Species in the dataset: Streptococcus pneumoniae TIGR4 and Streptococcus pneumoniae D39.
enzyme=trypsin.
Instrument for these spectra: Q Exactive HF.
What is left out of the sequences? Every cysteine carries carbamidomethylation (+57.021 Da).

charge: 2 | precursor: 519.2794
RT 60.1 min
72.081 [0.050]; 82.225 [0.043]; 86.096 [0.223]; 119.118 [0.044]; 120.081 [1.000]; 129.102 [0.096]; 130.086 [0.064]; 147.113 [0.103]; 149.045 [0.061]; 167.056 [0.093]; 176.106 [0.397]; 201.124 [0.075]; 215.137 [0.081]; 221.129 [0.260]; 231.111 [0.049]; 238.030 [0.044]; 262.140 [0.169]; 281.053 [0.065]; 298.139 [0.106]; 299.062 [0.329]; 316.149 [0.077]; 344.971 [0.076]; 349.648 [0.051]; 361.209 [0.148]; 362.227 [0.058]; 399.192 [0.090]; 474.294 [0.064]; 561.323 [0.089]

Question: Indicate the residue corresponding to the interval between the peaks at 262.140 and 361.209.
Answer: Here the gap is 99.069, a match for valine (V) with its residue mass of 99.068.

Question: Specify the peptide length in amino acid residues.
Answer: 9 amino acid residues.

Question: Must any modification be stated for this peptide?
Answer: None.

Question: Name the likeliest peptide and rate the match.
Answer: FTDLSIVDK (almost certain)

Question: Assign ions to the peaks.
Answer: 72.081 is V immonium; 86.096 is L/I immonium; 120.081 is F immonium; 129.102 is y1-H2O; 130.086 is y1-NH3; 147.113 is y1; 201.124 is internal LS; 221.129 is a2; 231.111 is b2-H2O; 262.140 is y2; 298.139 is internal DLS-H2O; 316.149 is internal DLS; 361.209 is y3; 474.294 is y4; 561.323 is y5